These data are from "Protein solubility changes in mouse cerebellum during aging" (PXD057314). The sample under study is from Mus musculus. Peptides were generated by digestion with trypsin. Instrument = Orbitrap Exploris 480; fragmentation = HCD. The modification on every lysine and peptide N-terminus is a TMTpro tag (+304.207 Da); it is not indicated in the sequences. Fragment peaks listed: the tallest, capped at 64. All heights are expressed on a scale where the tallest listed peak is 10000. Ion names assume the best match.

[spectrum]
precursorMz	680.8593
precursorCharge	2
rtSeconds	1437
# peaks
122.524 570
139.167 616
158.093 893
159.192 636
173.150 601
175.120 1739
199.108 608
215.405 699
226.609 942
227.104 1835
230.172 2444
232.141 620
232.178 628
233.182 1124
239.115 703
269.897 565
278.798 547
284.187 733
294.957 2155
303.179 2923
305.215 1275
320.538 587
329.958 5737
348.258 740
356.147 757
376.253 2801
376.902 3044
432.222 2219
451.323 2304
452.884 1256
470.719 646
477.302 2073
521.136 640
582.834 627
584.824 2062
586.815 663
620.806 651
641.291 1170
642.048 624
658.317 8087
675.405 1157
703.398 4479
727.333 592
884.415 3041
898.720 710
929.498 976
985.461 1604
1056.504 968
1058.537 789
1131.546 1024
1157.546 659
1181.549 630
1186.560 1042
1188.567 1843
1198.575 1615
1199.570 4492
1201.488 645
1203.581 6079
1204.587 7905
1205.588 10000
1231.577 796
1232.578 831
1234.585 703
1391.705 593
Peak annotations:
m/z 175.12: y1+ +R
m/z 232.14: y2+ +G
m/z 303.18: y3+ +A
m/z 432.22: y4+ +E
m/z 658.32: y6+ +PE
m/z 884.42: y8+ +PE
m/z 985.46: y9+ +T
m/z 376.25: b1+ +A
m/z 477.30: b2+ +T
m/z 703.40: b4+ +PE
m/z 929.50: b6+ +PE
m/z 1058.54: b7+ +E
m/z 158.09: y1-NH3+
m/z 641.29: y6-NH3+
m/z 348.26: a1+
m/z 675.41: a4+
m/z 356.15: int(EPE)
m/z 305.22: cleaved tag
Ranked matches:
1. ATPEPEEAGR | firm, 99%
Modifications: only the fixed ones | Elemental formula: C51[13C]7H94N14[15N]2O21 | Precursor error: +6.3 ppm | Share of listed intensity explained: 33% | Cleavages seen: 7 of 9 | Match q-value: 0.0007 | Protein: Zinc finger and BTB domain containing 47 (Zbtb47, E9PZ11) | Residues: 405-414 | Species: Mus musculus | Order taken from the database: P3-E4, P5-E6